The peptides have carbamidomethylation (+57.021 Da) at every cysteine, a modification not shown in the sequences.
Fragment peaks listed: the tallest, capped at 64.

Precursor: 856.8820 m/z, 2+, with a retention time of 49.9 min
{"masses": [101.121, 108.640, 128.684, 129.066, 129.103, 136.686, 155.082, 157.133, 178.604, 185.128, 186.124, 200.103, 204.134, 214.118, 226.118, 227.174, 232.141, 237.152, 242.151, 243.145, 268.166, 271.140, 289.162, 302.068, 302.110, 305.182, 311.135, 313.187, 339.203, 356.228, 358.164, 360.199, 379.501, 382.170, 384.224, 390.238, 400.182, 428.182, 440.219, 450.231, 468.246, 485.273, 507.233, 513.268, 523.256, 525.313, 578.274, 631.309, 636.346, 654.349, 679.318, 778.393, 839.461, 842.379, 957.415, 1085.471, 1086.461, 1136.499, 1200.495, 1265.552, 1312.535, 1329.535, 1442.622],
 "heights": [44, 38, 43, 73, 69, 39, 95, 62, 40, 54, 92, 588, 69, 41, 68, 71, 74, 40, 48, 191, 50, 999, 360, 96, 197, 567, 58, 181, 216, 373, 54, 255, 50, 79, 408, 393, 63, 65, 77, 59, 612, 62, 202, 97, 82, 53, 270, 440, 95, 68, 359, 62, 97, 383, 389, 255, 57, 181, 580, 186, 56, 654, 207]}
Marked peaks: 232.141: y2+ +GR; 289.162: y3+ +G; 360.199: y4+ +A; 507.233: y5+ +M[Oxidation]; 578.274: y6+ +A; 679.318: y7+ +T; 842.379: y8+ +Y; 957.415: y9+ +D; 1085.471: y10+ +Q; 1200.495: y11+ +D; 1329.535: y12+ +E; 1442.622: y13+ +L; 129.066: b2+ +GA; 200.103: b3+ +A; 271.140: b4+ +A; 384.224: b5+ +L; 513.268: b6+ +E; 1136.499: y11-CH4SO+; 243.145: a4+; 356.228: a5+; 485.273: a6+; 157.133: int AL-CO; 185.128: int AL; 214.118: int AAA
Best hit: GAAALEDQDYTAM[Oxidation]AGGR
Probability correct: 99%
Other contenders: -
Mods: oxidation on M13
Calculated mass: 1711.7472 Da
Mass error: +1.3 ppm
Intensity explained: 60%
Precursor neutral mass: 1711.749 Da
Order not shown by the fragments: G1-A2, G16-R17

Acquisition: Sample conditions: organism: Liquorilactobacillus hordei; strain: TMW 1.1822; material: whole culture cells; treatment: none (single culture); time: 10 hour; medium: water kefir medium. The protease used was trypsin. Instrument: Q Exactive HF (fragmentation by HCD).